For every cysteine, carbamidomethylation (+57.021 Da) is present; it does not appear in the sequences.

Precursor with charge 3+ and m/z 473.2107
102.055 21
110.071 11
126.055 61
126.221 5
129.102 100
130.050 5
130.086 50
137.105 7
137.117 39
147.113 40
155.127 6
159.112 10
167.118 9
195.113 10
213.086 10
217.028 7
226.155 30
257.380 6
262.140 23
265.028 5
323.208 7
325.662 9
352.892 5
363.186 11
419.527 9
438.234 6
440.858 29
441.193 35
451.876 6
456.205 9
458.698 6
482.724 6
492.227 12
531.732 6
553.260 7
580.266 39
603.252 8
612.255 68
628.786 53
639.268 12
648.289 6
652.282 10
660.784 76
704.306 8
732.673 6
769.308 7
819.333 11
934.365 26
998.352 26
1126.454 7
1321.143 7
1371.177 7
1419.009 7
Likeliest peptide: PPPKDDEM(+15.99)ETDK [almost certain, 99%]
Modified residues: oxidation on M8; Elemental formula: C58H92N14O25S; Error: +1.7 ppm; Explained intensity: 68%; Cleavages seen: 10 of 11; Observed mass: 1416.610 Da; Residues the ladder does not order: none
Explained peaks:
102.055 21 immonium E
110.071 11 unknown
126.055 61 unknown
126.221 5 unknown
129.102 100 y1-H2O
130.050 5 unknown
130.086 50 y1-NH3
137.105 7 unknown
137.117 39 unknown
147.113 40 y1
155.127 6 unknown
159.112 10 unknown
167.118 9 a2
195.113 10 b2
213.086 10 unknown
217.028 7 unknown
226.155 30 unknown
257.380 6 unknown
262.140 23 y2
265.028 5 unknown
323.208 7 int(PPK)
325.662 9 b6++
352.892 5 unknown
363.186 11 y3
419.527 9 unknown
438.234 6 int(PPKD)
440.858 29 y11+++
441.193 35 y11+++ isotope
451.876 6 precursor-CH4SO+++
456.205 9 int(PKDD)
458.698 6 unknown
482.724 6 unknown
492.227 12 y4
531.732 6 unknown
553.260 7 int(PPKDD)
580.266 39 unknown
603.252 8 y10-H2O++
612.255 68 y10++
628.786 53 y11-CH4SO++
639.268 12 y5
648.289 6 unknown
652.282 10 unknown
660.784 76 y11++
704.306 8 y6-CH4SO
732.673 6 unknown
769.308 7 unknown
819.333 11 y7-CH4SO
934.365 26 y8-CH4SO
998.352 26 y8
1126.454 7 y9
1321.143 7 unknown
1371.177 7 unknown
1419.009 7 unknown

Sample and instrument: Sample species: Homo sapiens. Experimental condition: material: formalin-fixed paraffin-embedded tumor tissue; clinical group: diffuse large B-cell lymphoma; mixed: patient tumor and super-SILAC cell line standard; extract: tryptic peptides, strong anion exchange fractionation. Ions fragmented via HCD.